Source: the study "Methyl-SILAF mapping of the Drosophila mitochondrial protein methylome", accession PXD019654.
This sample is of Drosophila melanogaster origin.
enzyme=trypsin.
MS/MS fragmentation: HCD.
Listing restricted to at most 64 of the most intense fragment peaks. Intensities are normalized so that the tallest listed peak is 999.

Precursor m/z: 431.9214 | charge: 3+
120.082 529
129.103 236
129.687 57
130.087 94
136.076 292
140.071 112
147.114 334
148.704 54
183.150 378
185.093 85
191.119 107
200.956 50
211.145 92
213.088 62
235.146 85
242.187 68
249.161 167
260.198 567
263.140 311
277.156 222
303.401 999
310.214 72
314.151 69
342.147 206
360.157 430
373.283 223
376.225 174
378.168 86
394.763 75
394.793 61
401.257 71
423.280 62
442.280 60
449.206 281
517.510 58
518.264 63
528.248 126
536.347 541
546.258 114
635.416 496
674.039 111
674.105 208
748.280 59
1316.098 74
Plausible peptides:
1) ETFAPIVYILK, 0.99
Chemical formula: C64H100N12O16; Intensity explained: 71%; Bonds covered: 8 of 10; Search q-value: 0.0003; Measured neutral mass: 1292.742 Da
Peak annotations:
m/z 260.198: y2+
m/z 536.347: y4+
m/z 120.082: immonium F
m/z 635.416: y5+
m/z 360.157: b3-H2O+
m/z 183.150: int PI-CO
m/z 147.114: y1+
m/z 263.140: int VY
m/z 136.076: immonium Y
m/z 449.206: b4+
m/z 129.103: y1-H2O+
m/z 373.283: y3+
m/z 277.156: int YI
m/z 376.225: int IVY
m/z 249.161: int YI-CO
m/z 528.248: b5-H2O+
m/z 546.258: b5+
m/z 130.087: y1-NH3+
m/z 211.145: int PI
m/z 378.168: b3+
m/z 235.146: int VY-CO
m/z 310.214: int PIV
m/z 242.187: y2-H2O+
m/z 518.264: a5+
m/z 423.280: y7++
m/z 213.088: b2-H2O+